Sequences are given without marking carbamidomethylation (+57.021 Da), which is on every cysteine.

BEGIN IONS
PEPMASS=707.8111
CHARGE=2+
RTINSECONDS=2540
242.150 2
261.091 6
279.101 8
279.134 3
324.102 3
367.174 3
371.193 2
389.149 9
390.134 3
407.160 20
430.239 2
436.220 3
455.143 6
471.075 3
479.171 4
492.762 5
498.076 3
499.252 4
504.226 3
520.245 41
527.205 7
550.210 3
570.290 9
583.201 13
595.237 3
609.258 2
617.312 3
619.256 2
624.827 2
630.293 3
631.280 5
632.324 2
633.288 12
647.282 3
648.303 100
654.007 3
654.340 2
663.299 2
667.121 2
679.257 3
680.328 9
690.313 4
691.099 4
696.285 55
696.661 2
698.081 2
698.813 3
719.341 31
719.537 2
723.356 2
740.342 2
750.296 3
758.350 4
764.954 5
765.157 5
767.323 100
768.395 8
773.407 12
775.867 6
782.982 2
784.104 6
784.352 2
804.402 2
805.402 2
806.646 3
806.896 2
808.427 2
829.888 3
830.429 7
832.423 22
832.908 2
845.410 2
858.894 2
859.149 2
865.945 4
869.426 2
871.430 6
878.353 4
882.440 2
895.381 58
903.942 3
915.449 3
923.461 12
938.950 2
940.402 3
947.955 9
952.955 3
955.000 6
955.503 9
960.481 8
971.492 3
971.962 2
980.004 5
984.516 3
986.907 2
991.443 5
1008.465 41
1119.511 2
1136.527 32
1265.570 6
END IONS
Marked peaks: int(QL) (242.150), y(2)-H2O (261.091), y(2) (279.101), b(2) (324.102), int(IQE) (371.193), y(3)-H2O (389.149), y(3)-NH3 (390.134), y(3) (407.160), b(3) (455.143), int(QIQE) (499.252), y(4) (520.245), b(4) (583.201), y(5)-H2O (630.293), y(5)-NH3 (631.280), y(5) (648.303), b(5)-NH3 (679.257), b(5) (696.285), parent-H2O²⁺ (698.813), y(6) (719.341), b(6)-NH3 (750.296), b(6) (767.323), y(7) (832.423), b(7)-NH3 (878.353), b(7) (895.381), y(8) (960.481), b(8)-NH3 (991.443), b(8) (1008.465), b(9) (1136.527), b(10) (1265.570)
Peptide matches:
1. YCMQLAQIQEM - 99%
Formula: C59H95N15O19S3; Calculated monoisotopic mass: 1413.6091 Da; Precursor error: -1.0 ppm; Cleavages seen: 9 of 10; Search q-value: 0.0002; Observed mass: 1413.608 Da; Termini: one end was not made by the enzyme

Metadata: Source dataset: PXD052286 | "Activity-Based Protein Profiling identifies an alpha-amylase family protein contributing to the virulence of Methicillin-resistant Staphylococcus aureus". The material is from Staphylococcus aureus. Live cells labelled with biotinylated probes (2 µM) or DMSO, lysed in RIPA, streptavidin enrichment, on-bead trypsin digestion, C18 cleanup; nanoLC C18 60 min gradient, Orbitrap Exploris 480 DDA Top20; Proteome Discoverer 2.5. Experimental condition: strain: USA300 JE2; material: cells; medium: tryptic soy agar with 100 mM MgCl2; time: 24 h growth; extract: streptavidin enrichment of probe-labelled proteins. The peptides result from digestion with trypsin. The fragmentation method was CID.